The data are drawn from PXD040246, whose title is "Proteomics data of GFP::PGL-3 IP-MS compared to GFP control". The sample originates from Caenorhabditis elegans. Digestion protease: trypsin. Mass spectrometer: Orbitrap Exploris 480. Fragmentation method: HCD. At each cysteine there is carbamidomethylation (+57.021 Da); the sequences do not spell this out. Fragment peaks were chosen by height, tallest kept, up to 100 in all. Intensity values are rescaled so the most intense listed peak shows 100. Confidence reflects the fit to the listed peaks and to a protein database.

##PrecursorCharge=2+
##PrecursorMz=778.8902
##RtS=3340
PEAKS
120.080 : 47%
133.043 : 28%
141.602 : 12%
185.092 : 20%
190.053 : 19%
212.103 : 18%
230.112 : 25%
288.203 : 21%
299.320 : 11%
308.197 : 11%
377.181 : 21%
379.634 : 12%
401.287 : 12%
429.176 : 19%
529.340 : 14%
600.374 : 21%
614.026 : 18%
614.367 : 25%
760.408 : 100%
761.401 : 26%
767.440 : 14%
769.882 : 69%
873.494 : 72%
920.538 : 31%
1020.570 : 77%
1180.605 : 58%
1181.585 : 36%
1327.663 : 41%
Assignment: QTFCFICAQILR
Conf.: very strong, 99%
Modified residues: only the fixed ones
Molecular formula: C69H109N19O18S2
Cleavages seen: 9 of 11
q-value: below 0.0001
Species: Caenorhabditis elegans
Ions assigned:
ion	m/z
imm. F	120.080
imm. C(cam)	133.043
b2-H2O	212.103
b2	230.112
y2	288.203
b3	377.181
y3	401.287
y4	529.340
y5	600.374
y6	760.408
p-H2O 2+	769.882
y7	873.494
y8	1020.570
y9	1180.605
y10	1327.663